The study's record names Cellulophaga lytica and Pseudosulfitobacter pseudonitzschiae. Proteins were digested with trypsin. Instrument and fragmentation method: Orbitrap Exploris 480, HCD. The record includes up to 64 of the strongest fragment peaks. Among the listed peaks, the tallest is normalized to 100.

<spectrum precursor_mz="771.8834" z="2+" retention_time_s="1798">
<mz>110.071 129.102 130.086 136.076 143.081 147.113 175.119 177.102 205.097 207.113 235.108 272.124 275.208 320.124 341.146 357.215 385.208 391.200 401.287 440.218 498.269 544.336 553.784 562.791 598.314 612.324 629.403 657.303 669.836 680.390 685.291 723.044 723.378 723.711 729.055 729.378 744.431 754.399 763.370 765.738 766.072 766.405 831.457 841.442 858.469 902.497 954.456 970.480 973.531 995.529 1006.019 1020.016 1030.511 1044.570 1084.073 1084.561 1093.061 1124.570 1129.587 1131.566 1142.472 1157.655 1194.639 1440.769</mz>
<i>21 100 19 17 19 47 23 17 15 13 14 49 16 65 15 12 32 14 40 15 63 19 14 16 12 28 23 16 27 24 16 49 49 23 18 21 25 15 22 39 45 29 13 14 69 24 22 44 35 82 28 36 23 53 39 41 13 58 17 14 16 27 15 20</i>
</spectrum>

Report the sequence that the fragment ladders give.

Precursor m/z 771.8834 at 2+ works out to 1541.752 Da neutral mass.

y ladder as read from the C-terminus, with water plus a proton (19.018) as the base:
y1 175.119: +156.101 = R
y3 401.287: +226.168 = perhaps L/I + L/I
y5 629.403: +228.116 = a gap, perhaps D + L/I, or E + V
y6 744.431: +115.028 = D
y7 858.469: +114.038 = N
y8 995.529: +137.060 = H
y9 1124.570: +129.041 = E
From the last y ion to the whole peptide (MH+): 418.19 = unidentified residues

b series, N-terminal end first, starting from the mass of a proton (1.007):
b2 205.097: +204.090 = a gap, perhaps F + G
b3 320.124: +115.027 = D
b? 685.291: +365.167 = unidentified residues
b? 1142.472: +457.181 = unidentified residues
The gap from the last b ion to the whole peptide (MH+, less water) is 382.28, which corresponds to unidentified residues

From b 320.124, y 1124.570 and the neutral mass: 99.07 = V

Combined: (204.090 Da)DVEHND(228.116 Da)(226.168 Da)R. These steps give only the mass of each gap.

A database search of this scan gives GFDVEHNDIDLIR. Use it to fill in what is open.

GF accounts for the 204.090 gap (calc. 204.090).
ID accounts for the 228.116 gap (calc. 228.111).
LI accounts for the 226.168 gap (calc. 226.168).
Its calculated mass is 1541.747 Da, and the precursor gives 1541.752.

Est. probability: 99%
Fragment assignments: 110.071 is imm H | 175.119 is y1 | 177.102 is a2 | 205.097 is b2 | 320.124 is b3 | 401.287 is y3 | 498.269 is y8^2 | 553.784 is y9-H2O^2 | 562.791 is y9^2 | 612.324 is y10^2 | 629.403 is y5 | 657.303 is a6 | 669.836 is y11^2 | 685.291 is b6 | 744.431 is y6 | 763.370 is prec-NH3^2 | 841.442 is y7-NH3 | 858.469 is y7 | 995.529 is y8 | 1124.570 is y9 | 1142.472 is b10